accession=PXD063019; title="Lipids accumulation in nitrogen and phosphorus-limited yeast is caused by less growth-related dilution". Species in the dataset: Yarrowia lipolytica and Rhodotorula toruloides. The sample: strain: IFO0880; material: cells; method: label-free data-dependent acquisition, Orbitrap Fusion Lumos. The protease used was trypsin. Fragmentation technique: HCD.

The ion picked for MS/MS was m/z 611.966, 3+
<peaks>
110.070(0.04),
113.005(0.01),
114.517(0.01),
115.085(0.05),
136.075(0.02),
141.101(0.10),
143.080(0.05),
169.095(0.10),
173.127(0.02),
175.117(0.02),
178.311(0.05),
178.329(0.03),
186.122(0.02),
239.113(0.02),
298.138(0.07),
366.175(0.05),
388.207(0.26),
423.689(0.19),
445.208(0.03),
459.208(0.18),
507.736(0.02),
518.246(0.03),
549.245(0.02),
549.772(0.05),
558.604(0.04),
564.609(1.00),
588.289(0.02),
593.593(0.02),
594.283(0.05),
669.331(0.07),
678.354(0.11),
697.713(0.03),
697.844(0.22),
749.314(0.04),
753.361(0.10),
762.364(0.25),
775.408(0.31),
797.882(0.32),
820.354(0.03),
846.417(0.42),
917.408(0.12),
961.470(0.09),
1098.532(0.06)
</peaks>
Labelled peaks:
175.117  y1 +R
678.354  y6
775.408  y7 +P
388.207  y7²⁺
961.470  y9 +DA
1098.532  y10 +H
549.772  y10²⁺
669.331  y13²⁺ +PAA
697.844  y14²⁺ +G
762.364  y15²⁺ +E
797.882  y16²⁺ +A
846.417  y17²⁺ +P
564.609  y17³⁺
588.289  y18³⁺ +A
143.080  b2 +AA
594.283  b7
753.361  y15-H2O²⁺
115.085  a2
141.101  internal-AP-CO
169.095  internal-AP
298.138  internal-PAE
110.070  imm. H
Candidates, best first:
1. AAPAEGPAAHDAPPTFSAR (confident, 99%)
Modified residues: none
Formula: C80H120N24O26
Calculated monoisotopic mass: 1832.8806 Da
Bonds covered: 12 of 18
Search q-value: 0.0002
Residues whose order the peaks leave open: D11-A12, P14-A18